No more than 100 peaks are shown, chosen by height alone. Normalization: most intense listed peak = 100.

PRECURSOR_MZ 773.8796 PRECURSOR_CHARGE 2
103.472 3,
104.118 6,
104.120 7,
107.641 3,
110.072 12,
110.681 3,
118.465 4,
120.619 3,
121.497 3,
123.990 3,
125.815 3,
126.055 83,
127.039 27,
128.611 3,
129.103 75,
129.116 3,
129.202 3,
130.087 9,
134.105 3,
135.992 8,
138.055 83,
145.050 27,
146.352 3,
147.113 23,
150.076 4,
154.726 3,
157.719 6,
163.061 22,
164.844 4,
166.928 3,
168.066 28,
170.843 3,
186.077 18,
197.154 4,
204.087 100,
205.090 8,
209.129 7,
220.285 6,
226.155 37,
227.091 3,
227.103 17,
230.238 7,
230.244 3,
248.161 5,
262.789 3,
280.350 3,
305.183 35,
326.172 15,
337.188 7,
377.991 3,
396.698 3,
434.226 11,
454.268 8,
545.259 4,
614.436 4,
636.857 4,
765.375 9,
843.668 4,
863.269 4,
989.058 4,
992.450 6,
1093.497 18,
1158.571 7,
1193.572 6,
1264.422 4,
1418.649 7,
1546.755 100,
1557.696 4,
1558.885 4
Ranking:
- KPEVTGC(+71.04)QAQEGTK (70%)
Peak identities: 129.103 y1-H2O | 130.087 y1-NH3 | 147.113 y1 | 209.129 b2-NH3 | 226.155 b2 | 248.161 y2 | 305.183 y3 | 337.188 b3-H2O | 434.226 y4 | 454.268 b4 | 545.259 y5-NH3 | 765.375 precursor-NH3++ | 992.450 y9 | 1093.497 y10 | 1418.649 y13 | 1546.755 precursor

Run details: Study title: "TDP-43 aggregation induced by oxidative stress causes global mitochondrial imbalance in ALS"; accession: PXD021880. The sample material stems from Mus musculus. Proteolysis was carried out with trypsin. The spectra were recorded on Q Exactive HF. The software merged each recognised isotope cluster into one peak at charge 1.